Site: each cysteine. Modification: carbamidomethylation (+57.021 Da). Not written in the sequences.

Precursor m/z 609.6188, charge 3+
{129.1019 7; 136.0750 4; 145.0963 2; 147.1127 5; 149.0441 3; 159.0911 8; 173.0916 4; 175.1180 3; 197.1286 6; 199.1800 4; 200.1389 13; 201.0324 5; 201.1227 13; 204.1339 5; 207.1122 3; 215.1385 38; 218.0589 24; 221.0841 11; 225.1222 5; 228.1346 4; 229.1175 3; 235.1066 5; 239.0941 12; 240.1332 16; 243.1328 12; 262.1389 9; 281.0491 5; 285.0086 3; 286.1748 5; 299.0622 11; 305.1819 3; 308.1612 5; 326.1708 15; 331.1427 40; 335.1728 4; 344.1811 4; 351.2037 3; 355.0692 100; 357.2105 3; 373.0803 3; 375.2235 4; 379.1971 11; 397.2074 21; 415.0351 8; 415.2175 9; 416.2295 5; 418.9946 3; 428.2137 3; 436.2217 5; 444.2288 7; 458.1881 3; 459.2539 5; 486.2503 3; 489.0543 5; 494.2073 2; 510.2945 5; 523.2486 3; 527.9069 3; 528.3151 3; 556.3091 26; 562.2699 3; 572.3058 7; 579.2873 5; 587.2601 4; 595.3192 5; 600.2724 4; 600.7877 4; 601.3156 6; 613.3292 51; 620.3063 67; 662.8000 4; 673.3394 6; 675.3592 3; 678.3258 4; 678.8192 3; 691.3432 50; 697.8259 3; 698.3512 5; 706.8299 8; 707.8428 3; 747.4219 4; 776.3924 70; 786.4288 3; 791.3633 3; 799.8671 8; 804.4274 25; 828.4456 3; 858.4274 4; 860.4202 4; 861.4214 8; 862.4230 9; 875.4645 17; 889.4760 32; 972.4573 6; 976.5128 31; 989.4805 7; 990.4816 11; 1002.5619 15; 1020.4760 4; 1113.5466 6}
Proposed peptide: DIWGPTHTEDSHYLR
Reliability: fairly high, 90%
Modified residues: none; Chemical formula: C81H115N23O26; Precursor mass error: -2.1 ppm; Matched intensity: 6%; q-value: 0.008; Measured neutral mass: 1825.835 Da; Order not fixed by the main ion series: D1-I2, P5-H7, T8-D10, S11-L14
Labelled peaks: {"a2": 201.12, "y13^2": 799.87, "y12^2": 706.83, "W immonium": 159.09, "Y immonium": 136.08, "y11^2": 678.33, "y8": 1020.48, "y13-17^2": 791.36, "y12-18^2": 697.83, "y1": 175.12, "b2": 229.12, "y5": 675.36}

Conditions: The proteins were cleaved with trypsin. Setup: LTQ Orbitrap Elite, HCD.